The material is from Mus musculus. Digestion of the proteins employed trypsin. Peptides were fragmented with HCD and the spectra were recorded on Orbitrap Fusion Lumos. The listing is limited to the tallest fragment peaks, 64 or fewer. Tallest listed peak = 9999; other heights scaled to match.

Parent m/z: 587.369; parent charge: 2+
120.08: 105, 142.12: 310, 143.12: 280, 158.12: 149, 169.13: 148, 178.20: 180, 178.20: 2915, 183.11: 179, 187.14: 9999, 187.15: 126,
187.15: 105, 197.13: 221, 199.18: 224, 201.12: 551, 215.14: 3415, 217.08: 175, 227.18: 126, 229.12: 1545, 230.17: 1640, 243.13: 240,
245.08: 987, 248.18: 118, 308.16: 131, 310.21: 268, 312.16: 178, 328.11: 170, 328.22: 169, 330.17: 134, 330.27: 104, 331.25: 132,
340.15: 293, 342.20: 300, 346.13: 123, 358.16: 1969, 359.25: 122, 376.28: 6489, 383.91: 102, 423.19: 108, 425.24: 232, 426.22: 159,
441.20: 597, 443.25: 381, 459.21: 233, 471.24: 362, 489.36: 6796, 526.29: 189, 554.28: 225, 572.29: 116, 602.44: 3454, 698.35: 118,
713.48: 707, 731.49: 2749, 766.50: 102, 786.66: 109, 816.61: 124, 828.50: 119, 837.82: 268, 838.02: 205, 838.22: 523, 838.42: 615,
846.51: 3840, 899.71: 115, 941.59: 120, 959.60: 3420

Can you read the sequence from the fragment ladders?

The precursor, m/z 587.369 with charge state 2+, has neutral mass 1172.723 Da.

y-ion series, C-terminus onward, starting at 19.018 (water plus a proton):
y1 376.28: +357.26 = K(+229.16)
y2 489.36: +113.08 = L/I
y3 602.44: +113.08 = L/I
y4 731.49: +129.05 = E
y5 846.51: +115.02 = D
y6 959.60: +113.09 = L/I
Delta (MH+ - last y): 214.13 = a gap, perhaps L/I + T

b series, N-terminal end first, starting from the mass of a proton (1.007):
b2 215.14: +214.13 = a gap, perhaps L/I + T
b3 328.22: +113.08 = L/I
b4 443.25: +115.03 = D
b5 572.29: +129.04 = E
Step from the final b ion to the whole peptide (MH+ - H2O): 583.43 = a gap, left open

Sequence with mass gaps: {214.13}LDELLK[TMT6plex]. Mass does not tell L from I, so L stands for either.

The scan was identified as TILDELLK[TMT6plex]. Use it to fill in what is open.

TI accounts for the 214.13 gap (calc. 214.132).
Peptide mass: 1172.722 Da (calculated).

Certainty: 99%
Fragment annotation:
mz,ion
187.14,a_2
197.13,b_2-H2O
199.18,IL-CO internal
201.12,LD-CO internal
215.14,b_2
217.08,DE-CO internal
227.18,IL internal
229.12,LD internal
230.17,tag ion
243.13,EL internal
245.08,DE internal
310.21,b_3-H2O
328.22,b_3
340.15,LDE-H2O internal
342.20,ILD internal
358.16,LDE internal
359.25,y_1-NH3
376.28,y_1
425.24,b_4-H2O
443.25,b_4
471.24,ILDE internal
489.36,y_2
554.28,b_5-H2O
572.29,b_5
602.44,y_3
713.48,y_4-H2O
731.49,y_4
828.50,y_5-H2O
846.51,y_5
941.59,y_6-H2O
959.60,y_6